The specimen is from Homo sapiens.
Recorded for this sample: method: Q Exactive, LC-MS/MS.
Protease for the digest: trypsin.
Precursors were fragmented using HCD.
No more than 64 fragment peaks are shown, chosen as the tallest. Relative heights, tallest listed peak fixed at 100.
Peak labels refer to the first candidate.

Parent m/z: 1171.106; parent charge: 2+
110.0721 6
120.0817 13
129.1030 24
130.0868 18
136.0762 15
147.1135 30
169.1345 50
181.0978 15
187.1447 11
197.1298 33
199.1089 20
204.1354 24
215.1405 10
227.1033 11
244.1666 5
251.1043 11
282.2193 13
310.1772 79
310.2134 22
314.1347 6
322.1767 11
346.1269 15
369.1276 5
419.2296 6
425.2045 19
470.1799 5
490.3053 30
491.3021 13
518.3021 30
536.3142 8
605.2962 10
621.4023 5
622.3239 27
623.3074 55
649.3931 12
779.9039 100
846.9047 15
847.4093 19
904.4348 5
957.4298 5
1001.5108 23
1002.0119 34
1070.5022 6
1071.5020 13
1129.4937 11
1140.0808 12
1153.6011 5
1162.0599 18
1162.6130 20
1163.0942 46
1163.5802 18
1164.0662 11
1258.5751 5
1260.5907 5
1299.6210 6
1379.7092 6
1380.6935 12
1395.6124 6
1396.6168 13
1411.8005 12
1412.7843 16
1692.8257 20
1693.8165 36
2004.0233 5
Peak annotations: imm(H) (110.0721), y1-18 (129.1030), y1-17 (130.0868), imm(Y) (136.0762), y1 (147.1135), a2 (199.1089), b2 (227.1033), y2 (310.1772), int IPV (310.2134), int PTN(+0.98) (314.1347), b3-18 (322.1767), b4-18 (419.2296), y3 (425.2045), b5-18 (518.3021), b5 (536.3142), y5-18 (605.2962), a6 (621.4023), y5 (623.3074), b6 (649.3931), y15^2 (846.9047), y15^2+i (847.4093), y18^2 (1001.5108), y18^2+i (1002.0119), y11 (1258.5751), y15 (1692.8257), y15+i (1693.8165)
Peptide: EPIPVLPTVHYNMGGIPTN(+0.98)YK 0.99
Modifications: deamidation on N19; Cleavages seen: 9 of 20; Observed mass: 2340.197 Da; Order taken from the database: E1-P2, P4-V5, P7-H10, Y11-I16, P17-T18